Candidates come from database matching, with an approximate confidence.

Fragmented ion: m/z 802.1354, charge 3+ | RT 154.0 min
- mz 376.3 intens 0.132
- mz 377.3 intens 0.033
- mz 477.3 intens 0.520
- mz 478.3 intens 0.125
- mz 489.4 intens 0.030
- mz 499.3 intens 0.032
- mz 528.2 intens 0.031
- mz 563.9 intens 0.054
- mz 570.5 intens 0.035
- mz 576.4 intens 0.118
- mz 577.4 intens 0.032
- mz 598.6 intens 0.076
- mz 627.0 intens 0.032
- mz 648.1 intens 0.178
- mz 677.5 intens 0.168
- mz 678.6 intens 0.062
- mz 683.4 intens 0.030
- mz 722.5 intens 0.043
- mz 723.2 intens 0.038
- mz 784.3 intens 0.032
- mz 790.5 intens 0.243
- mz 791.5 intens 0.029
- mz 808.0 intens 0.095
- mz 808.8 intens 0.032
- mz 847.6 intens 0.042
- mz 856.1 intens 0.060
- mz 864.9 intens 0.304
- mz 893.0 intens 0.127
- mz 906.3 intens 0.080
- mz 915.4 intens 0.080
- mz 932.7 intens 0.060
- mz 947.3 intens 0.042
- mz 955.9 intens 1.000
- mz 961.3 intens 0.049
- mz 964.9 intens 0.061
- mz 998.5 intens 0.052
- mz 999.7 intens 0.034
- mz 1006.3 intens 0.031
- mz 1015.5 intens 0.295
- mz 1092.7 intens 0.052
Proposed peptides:
1. (+229.16)-VAVALTDVGASVMNGITVTK(+229.16) - almost certain
PTMs: a TMT 6/10/11-plex tag on the N-terminus and a TMT 6/10/11-plex tag on K20
Precursor error: +1.3 ppm
Matched intensity: 84%
Protein: Niemann-Pick type protein 1B (PAPYR_1949, A0ABQ8UVJ2)
Residues: 1203-1222
Organism: Paratrimastix pyriformis
Neutral mass: 2403.384 Da
Order not shown by the fragments: V1-V3, D7-V8, G9-A10, S11-V12
Ions assigned: [(376.3, "y1"), (377.3, "y1 isotope"), (477.3, "y2"), (478.3, "y2 isotope"), (499.3, "b3"), (563.9, "b10^2"), (570.5, "b4"), (576.4, "y3"), (577.4, "y3 isotope"), (648.1, "b12-H2O^2"), (677.5, "y4"), (678.6, "y4 isotope"), (683.4, "b5"), (722.5, "b13^2"), (784.3, "b6"), (790.5, "y5"), (791.5, "y5 isotope"), (808.0, "b15^2"), (847.6, "y6"), (864.9, "b16^2"), (906.3, "b17-H2O^2"), (955.9, "b18-H2O^2"), (998.5, "b8"), (999.7, "b8 isotope"), (1015.5, "b19^2"), (1092.7, "y8")]

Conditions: The biological source of the sample is Paratrimastix pyriformis. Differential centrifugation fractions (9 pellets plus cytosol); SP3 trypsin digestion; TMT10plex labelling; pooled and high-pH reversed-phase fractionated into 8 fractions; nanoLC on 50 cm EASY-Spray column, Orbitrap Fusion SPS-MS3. Conditions of this sample: material: cells; tmt channels: differential centrifugation subcellular fractions (LOPIT). Proteolysis: trypsin. Setup: Orbitrap Fusion, CID. Fragment tolerance: 0.5 m/z.